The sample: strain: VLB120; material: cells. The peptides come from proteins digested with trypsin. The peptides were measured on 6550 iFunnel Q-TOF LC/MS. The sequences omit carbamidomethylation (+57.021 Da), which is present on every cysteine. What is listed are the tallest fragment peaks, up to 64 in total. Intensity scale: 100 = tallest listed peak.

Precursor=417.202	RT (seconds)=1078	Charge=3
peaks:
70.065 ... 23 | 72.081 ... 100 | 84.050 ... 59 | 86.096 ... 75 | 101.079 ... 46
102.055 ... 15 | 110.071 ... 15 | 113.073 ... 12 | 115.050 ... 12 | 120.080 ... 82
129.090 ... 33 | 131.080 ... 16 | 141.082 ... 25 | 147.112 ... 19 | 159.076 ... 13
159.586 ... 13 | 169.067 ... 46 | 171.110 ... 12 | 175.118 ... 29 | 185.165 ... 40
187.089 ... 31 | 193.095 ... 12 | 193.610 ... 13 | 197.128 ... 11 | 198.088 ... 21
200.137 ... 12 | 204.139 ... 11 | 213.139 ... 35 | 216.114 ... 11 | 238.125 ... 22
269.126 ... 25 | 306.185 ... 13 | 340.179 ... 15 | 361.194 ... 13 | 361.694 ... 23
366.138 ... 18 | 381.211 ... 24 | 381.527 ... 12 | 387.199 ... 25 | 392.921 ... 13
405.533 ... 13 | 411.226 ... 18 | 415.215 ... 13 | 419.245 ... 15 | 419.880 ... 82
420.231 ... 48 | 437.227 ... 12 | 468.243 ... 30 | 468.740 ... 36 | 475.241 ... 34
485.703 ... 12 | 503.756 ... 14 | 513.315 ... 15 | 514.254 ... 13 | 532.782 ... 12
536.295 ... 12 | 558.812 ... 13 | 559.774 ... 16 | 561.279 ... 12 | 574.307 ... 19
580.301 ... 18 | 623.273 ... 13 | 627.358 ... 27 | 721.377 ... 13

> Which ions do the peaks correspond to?
y1 +R 175.118; y3 +HY 475.241; y3²⁺ 238.125; y4 +V 574.307; y5 +F 721.377; y5²⁺ 361.194; y7²⁺ +DV 468.243; y8²⁺ +A 503.756; a1 102.055; a2 159.076; immonium V 72.081; immonium H 110.071; immonium F 120.080

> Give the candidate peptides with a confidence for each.
EGGADVFVHYR
Estimated probability: 98%